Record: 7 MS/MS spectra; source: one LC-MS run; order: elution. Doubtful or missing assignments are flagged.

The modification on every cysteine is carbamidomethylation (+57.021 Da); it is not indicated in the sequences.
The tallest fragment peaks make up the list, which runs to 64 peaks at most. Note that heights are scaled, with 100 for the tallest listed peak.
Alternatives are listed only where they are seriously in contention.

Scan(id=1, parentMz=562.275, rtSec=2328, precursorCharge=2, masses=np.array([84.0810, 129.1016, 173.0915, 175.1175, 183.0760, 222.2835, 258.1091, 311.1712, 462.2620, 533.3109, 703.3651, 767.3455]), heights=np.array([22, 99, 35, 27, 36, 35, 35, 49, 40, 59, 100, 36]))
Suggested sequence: EAGVSM(ox)ATVSR 90%
Modified residues: oxidation on M6; Matched intensity: 40%
Marked peaks: 175.1175 (y1+) | 462.2620 (y4+) | 533.3109 (y5+) | 258.1091 (b3+) | 183.0760 (b2-H2O+) | 173.0915 (a2+)

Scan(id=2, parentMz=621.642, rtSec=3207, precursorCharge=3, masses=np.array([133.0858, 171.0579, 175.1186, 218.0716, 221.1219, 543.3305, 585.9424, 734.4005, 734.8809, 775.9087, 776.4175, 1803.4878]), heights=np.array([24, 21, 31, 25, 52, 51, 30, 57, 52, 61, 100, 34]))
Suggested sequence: TM(ox)M(ox)GATRPEEALPGTIR 60%
Marked peaks: 175.1186 (y1+) | 543.3305 (y5+) | 734.4005 (y14++)

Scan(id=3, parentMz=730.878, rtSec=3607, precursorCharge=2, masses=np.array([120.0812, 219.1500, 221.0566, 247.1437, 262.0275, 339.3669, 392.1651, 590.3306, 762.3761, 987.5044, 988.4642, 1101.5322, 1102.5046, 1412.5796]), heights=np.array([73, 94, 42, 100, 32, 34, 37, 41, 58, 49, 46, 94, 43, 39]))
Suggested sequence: FVIGGPQGDSGLTGR 90%
Modified residues: none; Matched intensity: 65%
Marked peaks: 590.3306 (y6+) | 762.3761 (y8+) | 987.5044 (y10+) | 1101.5322 (y12+) | 247.1437 (b2+) | 219.1500 (a2+) | 120.0812 (immonium F)

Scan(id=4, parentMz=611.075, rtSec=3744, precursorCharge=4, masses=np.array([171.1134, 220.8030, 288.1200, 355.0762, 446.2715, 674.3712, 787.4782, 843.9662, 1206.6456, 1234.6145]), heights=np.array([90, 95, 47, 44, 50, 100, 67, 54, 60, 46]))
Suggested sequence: VATGEAGGITQHIGAYQIVENGKK 60%
Marked peaks: 446.2715 (y4+) | 674.3712 (y6+) | 787.4782 (y7+) | 1206.6456 (y11+) | 171.1134 (b2+) | 288.1200 (internal-TGE)

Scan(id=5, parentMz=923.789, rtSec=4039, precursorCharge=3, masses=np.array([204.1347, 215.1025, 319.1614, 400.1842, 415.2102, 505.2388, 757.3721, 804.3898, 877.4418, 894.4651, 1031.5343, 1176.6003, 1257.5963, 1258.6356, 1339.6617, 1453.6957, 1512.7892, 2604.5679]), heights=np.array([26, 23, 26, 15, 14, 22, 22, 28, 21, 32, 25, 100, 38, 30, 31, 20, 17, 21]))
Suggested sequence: DVGQLHGGIATYGKDPEVQGELWDGK 90%
Modified residues: none; Matched intensity: 64%
Marked peaks: 204.1347 (y2+) | 319.1614 (y3+) | 505.2388 (y4+) | 804.3898 (y7+) | 1031.5343 (y9+) | 1257.5963 (y11+) | 215.1025 (b2+) | 400.1842 (b4+) | 877.4418 (b9+) | 1176.6003 (y22-H2O++)

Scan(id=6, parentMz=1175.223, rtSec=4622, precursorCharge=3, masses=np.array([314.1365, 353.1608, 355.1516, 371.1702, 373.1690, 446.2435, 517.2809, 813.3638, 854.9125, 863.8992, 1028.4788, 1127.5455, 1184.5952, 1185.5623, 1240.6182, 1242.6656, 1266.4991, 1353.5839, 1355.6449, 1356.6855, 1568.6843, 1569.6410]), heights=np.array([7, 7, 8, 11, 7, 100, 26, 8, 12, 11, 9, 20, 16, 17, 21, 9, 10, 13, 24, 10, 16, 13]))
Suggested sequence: TVVFNTNHDVLDGTETVISGASCTTNCLAPMAK 90%
Modified residues: only the fixed ones; Matched intensity: 66%
Marked peaks: 446.2435 (y4+) | 517.2809 (y5+) | 1353.5839 (y12+) | 1568.6843 (y15+) | 1028.4788 (b9+) | 1127.5455 (b10+) | 1240.6182 (b11+) | 1355.6449 (b12+) | 813.3638 (b15-NH3++) | 863.8992 (b16-NH3++)

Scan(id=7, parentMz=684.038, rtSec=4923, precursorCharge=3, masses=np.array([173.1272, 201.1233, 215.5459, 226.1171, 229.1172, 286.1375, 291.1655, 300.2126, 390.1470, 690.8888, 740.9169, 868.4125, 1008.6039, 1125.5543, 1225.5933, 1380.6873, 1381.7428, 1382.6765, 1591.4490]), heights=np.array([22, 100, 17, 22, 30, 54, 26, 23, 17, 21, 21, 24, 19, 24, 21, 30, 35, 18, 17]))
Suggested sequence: DLGALTVGVVTRPFGFEGSK 90%
Modified residues: none; Matched intensity: 48%
Marked peaks: 291.1655 (y3+) | 868.4125 (y8+) | 1125.5543 (y10+) | 229.1172 (b2+) | 286.1375 (b3+) | 201.1233 (a2+)

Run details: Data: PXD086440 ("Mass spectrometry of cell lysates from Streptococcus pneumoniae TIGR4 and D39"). Organisms in this study: Streptococcus pneumoniae TIGR4 and Streptococcus pneumoniae D39. Filtered lysates separated on Superdex 75 SEC; fractions 4-5 concentrated (10 kDa cutoff), run on 12% SDS-PAGE, Coomassie-stained bands excised and trypsin-digested; LC-MS/MS on Q Exactive HF. Proteins were subjected to digestion with trypsin. Mass spectrometer used: Q Exactive HF.